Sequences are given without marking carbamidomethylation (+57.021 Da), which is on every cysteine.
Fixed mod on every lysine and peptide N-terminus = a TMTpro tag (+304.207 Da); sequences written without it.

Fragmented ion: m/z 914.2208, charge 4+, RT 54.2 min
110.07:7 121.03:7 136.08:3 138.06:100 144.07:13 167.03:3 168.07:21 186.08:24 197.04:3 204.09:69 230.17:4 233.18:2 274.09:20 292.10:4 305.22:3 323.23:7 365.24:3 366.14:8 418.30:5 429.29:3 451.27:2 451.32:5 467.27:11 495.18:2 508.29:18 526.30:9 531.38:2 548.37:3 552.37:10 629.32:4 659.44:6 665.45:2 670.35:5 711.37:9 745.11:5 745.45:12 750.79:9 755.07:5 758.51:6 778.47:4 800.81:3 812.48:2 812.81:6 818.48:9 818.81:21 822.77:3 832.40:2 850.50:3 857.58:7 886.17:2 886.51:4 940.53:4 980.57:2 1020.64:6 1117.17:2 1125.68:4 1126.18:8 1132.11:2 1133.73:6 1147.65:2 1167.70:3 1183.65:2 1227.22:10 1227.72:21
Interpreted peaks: 138.06 HexNAc fragment oxonium, 204.09 HexNAc oxonium, 186.08 HexNAc-H2O oxonium, 168.07 HexNAc-2H2O oxonium, 818.81 Y1+++ isotope, 1227.72 Y1++ isotope, 144.07 HexNAc fragment oxonium, 1227.22 Y1++, 552.37 y2+, 818.48 Y1+++, 750.79 Y0+++, 366.14 HexHexNAc oxonium, 1126.18 Y0++ isotope, 110.07 immonium H, 857.58 b5+, 659.44 b3+, 1020.64 b6+, 1133.73 b7+, 758.51 b4+, 451.32 y1+, 418.30 b1+, 886.51 Y2+++ isotope, 1125.68 Y0++, 136.08 immonium Y, 305.22 intact tag, 886.17 Y2+++, 531.38 b2+, 665.45 y3+, 980.57 y6+
Top hit: LLQVVYLHSNNITK plus an N-glycan near 1404 Da; its composition is open
Conf.: strong, 90%
Neutral mass: 3652.854 Da

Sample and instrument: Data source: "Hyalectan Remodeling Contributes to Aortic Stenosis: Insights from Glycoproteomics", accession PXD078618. Taxonomy: Homo sapiens. Protease: trypsin. For these measurements the instrument was Orbitrap Ascend and fragmentation was done by HCD.